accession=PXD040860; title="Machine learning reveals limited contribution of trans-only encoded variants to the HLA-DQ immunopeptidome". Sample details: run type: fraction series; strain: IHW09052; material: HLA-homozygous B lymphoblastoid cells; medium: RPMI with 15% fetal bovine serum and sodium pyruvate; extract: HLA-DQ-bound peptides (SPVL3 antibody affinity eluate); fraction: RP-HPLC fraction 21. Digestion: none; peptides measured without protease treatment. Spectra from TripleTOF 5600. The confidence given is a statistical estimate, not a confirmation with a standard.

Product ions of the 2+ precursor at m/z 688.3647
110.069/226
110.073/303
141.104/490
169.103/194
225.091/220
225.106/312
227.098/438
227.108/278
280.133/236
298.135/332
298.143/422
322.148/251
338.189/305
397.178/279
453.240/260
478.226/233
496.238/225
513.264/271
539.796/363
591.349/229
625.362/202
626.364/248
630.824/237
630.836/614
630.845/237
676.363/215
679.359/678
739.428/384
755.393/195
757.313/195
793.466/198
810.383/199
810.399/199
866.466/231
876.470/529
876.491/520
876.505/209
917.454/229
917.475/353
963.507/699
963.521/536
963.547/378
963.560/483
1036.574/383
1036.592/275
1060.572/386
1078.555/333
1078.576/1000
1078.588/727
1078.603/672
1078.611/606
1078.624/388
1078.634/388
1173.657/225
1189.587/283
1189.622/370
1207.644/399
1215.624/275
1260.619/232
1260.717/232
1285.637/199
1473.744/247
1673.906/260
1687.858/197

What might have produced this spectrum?
* APEPSTVQILHSP - 99%

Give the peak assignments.
110.073 [Imm-H]; 141.104 [a2]; 280.133 [b3-H2O]; 298.143 [b3]; 322.148 [y3-H2O]; 453.240 [y4]; 539.796 [y10²⁺]; 630.836 [b12²⁺]; 679.359 [p-H2O²⁺]; 793.466 [y7]; 810.399 [b8]; 876.491 [y8-H2O]; 963.521 [y9-H2O]; 1036.574 [b10]; 1060.572 [y10-H2O]; 1078.588 [y10]; 1189.622 [y11-H2O]; 1207.644 [y11]

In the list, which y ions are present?
y4, y7, y10 and y11.

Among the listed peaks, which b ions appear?
b3, b8, b10 and b12.